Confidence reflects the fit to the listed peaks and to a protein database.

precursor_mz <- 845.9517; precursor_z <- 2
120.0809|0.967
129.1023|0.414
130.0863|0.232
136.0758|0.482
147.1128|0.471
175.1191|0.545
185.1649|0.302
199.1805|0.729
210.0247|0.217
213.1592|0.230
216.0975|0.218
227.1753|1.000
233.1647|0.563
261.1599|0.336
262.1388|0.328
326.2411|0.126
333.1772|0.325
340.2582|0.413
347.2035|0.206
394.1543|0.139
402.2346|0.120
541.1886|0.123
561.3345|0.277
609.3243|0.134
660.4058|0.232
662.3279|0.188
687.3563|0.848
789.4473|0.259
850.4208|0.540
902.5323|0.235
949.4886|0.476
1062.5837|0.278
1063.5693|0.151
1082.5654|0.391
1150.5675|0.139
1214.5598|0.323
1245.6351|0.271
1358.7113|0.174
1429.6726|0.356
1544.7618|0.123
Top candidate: LMRPQEIVDYIADK, fairly high
Elemental formula: C75H123N19O23S | Calculated monoisotopic mass: 1689.8760 Da | Matched intensity: 23% | Backbone bonds with an ion: 5 of 13 | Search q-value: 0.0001 | Source protein: Acyl carrier protein (NDUFAB1, B5G0K6) | Position in protein: 126-139 | Organism: Taeniopygia guttata | Observed mass: 1689.889 Da
Peak identities:
m/z 147.11: y_1
m/z 262.14: y_2
m/z 333.18: y_3
m/z 609.32: y_5
m/z 1082.57: b_9
m/z 1245.64: b_10
m/z 1358.71: b_11
m/z 129.10: y_1-18
m/z 130.09: y_1-17
m/z 136.08: immonium Y

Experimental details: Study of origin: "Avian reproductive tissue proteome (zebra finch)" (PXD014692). Biological source: Taeniopygia guttata. Sample details: run type: fraction series; extract: RIPA buffer protein extract, SDS-PAGE in-gel tryptic digest. The digest was prepared with trypsin. Acquired on Q Exactive with HCD.